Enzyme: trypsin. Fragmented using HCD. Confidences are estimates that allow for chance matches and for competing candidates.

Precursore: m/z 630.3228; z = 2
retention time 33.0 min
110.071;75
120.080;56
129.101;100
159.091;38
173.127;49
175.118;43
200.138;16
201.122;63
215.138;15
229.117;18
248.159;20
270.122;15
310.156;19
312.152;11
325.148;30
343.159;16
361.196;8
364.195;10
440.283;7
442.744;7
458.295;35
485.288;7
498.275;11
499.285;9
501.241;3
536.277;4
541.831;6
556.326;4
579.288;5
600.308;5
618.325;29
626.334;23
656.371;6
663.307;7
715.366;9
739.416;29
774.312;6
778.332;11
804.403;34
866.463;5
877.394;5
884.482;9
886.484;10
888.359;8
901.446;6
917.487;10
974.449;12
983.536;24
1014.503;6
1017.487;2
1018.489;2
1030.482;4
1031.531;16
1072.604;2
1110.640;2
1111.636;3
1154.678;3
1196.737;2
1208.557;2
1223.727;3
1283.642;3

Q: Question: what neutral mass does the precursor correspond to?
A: First m/z − 1.00728, then × 2: 1258.631 Da.

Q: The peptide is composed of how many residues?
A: Number of residues: 10.

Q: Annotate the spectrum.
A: y1-18 (129.10), W immonium (159.09), a2 (201.12), b2 (229.12), b3-18 (325.15), b3 (343.16), y4-18 (440.28), y4 (458.30), y5 (618.33), y6 (804.40), y7 (917.49), y8-17 (1014.50), y8 (1031.53)

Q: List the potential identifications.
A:
- EVNLWC[Carbamidomethyl]PTLK [secure]

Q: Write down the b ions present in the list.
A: b2 and b3.

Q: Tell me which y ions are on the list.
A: y4, y5, y6, y7 and y8.

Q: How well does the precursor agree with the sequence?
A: Theory gives m/z 630.3263; the error is then -5.5 ppm.

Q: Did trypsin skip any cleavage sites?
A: None.